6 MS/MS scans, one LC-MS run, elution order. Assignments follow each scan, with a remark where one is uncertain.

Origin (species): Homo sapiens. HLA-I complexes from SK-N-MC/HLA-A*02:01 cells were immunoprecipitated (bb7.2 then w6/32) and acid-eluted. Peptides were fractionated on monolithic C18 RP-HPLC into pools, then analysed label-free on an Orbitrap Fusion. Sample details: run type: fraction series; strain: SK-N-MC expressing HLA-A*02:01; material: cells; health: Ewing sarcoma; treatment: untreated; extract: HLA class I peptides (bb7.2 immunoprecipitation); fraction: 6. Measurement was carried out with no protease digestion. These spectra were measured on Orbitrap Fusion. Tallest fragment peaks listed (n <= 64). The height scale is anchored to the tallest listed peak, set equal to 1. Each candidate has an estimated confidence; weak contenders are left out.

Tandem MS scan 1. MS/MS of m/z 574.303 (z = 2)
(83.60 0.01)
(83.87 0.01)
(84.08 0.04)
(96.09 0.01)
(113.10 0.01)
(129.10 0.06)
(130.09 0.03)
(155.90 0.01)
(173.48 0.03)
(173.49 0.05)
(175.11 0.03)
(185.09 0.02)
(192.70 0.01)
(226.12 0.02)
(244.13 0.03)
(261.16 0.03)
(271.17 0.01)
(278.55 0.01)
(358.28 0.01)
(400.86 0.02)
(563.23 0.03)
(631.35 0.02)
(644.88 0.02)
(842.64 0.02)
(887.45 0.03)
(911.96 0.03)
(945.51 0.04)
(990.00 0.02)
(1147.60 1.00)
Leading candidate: unknown

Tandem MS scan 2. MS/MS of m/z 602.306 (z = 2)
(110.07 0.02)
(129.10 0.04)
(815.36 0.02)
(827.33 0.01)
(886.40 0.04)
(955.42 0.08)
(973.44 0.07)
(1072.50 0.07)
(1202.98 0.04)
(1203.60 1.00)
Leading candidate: KTFEGHDASVL (90%)
Modified residues: none
Explained intensity: 93%
Cleavages seen: 4 of 10
Order not shown by the fragments: K1-D7
What each peak is: 110.07: immonium H; 815.36: b7; 886.40: b8; 955.42: b9-H2O; 973.44: b9; 1072.50: b10; 1203.60: parent

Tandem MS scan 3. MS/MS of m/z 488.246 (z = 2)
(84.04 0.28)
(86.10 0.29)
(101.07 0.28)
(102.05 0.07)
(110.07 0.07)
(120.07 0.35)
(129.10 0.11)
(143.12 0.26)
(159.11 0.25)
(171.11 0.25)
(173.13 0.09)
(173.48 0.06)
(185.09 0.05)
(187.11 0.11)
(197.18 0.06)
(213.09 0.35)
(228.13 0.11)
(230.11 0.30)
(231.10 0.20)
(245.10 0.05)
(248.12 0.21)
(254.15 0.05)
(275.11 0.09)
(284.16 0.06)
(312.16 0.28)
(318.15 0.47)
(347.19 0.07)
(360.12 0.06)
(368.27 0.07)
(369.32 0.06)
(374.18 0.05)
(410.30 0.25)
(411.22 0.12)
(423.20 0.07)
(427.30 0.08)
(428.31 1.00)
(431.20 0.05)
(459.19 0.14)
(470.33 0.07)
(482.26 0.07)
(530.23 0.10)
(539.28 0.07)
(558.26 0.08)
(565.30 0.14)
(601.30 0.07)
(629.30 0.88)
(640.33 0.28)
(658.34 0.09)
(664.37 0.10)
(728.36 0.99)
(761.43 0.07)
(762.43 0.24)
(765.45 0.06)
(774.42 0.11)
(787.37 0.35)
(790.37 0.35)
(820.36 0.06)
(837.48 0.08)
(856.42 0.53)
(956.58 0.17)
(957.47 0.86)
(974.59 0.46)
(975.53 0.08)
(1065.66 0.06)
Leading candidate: AVM(ox)PDVVQT (98%)
Modified residues: oxidation on M3
Explained intensity: 57%
Cleavages seen: 6 of 8
Order not shown by the fragments: A1-V2, P4-D5
What each peak is: 84.04: immonium Q-NH3; 101.07: immonium Q; 102.05: y1-H2O; 120.07: y1; 143.12: a2; 171.11: b2; 185.09: PD-CO internal; 213.09: PD internal; 228.13: VQ internal; 230.11: y2-H2O; 231.10: y2-NH3; 245.10: M(ox)P internal; 248.12: y2; 254.15: b3-CH4SO; 312.16: PDV internal; 318.15: b3; 347.19: y3; 360.12: M(ox)PD internal; 411.22: PDVV internal; 459.19: VM(ox)PD internal; 530.23: b5; 539.28: PDVVQ internal; 565.30: b6-CH4SO; 601.30: a6; 629.30: b6; 640.33: y6-H2O; 658.34: y6; 664.37: b7-CH4SO; 728.36: b7; 787.37: y7-H2O; 856.42: b8

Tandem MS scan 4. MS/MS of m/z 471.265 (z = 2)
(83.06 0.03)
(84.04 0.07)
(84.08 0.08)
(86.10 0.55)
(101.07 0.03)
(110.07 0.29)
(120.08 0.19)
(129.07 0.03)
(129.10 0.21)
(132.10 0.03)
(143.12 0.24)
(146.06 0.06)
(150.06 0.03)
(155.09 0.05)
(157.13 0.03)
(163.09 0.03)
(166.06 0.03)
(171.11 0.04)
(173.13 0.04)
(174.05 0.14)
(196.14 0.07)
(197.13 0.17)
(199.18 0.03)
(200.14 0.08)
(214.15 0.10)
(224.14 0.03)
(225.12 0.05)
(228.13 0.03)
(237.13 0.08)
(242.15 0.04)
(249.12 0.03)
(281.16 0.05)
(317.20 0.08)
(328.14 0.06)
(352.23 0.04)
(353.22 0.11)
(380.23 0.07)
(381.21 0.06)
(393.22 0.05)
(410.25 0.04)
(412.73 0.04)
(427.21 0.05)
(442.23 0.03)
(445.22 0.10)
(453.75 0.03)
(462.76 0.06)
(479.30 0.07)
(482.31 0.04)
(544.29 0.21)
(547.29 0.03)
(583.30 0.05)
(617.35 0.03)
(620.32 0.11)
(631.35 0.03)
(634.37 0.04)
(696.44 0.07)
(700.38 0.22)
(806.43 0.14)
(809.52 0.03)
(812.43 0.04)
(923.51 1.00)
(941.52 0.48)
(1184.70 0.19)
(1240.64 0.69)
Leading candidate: unidentified

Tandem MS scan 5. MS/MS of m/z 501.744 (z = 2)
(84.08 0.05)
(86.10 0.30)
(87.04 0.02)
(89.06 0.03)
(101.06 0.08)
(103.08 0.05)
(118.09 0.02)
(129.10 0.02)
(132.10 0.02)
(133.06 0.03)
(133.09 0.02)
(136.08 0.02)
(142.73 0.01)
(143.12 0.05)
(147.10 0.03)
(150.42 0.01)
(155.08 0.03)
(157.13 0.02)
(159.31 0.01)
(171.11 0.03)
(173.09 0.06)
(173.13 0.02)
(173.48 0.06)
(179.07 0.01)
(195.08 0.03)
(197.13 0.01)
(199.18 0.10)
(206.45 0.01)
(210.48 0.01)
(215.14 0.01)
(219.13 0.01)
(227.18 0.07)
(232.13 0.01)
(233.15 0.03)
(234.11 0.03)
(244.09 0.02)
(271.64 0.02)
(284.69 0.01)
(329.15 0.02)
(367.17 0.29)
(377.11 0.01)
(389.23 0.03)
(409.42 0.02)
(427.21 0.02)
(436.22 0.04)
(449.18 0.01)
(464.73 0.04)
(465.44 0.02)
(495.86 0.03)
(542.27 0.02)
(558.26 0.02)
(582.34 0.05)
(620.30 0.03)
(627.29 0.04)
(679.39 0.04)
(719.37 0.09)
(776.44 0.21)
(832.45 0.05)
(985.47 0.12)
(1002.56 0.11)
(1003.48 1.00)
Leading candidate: unidentified

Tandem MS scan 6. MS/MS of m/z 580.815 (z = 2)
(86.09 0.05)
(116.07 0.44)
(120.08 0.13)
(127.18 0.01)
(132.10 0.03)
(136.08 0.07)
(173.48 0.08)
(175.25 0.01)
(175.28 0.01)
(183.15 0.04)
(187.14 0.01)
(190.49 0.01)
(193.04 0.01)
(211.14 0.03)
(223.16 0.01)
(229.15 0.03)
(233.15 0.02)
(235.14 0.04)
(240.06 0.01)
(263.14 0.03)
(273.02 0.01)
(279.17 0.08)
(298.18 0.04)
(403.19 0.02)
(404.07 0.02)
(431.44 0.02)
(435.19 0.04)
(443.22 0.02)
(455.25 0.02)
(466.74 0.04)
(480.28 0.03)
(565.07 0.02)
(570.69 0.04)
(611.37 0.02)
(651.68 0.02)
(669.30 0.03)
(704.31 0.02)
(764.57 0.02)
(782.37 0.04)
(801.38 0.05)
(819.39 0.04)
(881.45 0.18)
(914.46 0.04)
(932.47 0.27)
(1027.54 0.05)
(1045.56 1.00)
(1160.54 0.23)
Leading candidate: YVGDPISSLIP (95%)
Modified residues: none
Explained intensity: 63%
Cleavages seen: 5 of 10
Order not shown by the fragments: Y1-V2, G3-D4, P5-S8
What each peak is: 116.07: y1; 136.08: immonium Y; 211.14: y2-H2O; 229.15: y2; 235.14: a2; 263.14: b2; 298.18: PIS internal; 435.19: b4; 611.37: y6-H2O; 801.38: b8-H2O; 819.39: b8; 914.46: b9-H2O; 932.47: b9; 1027.54: b10-H2O; 1045.56: b10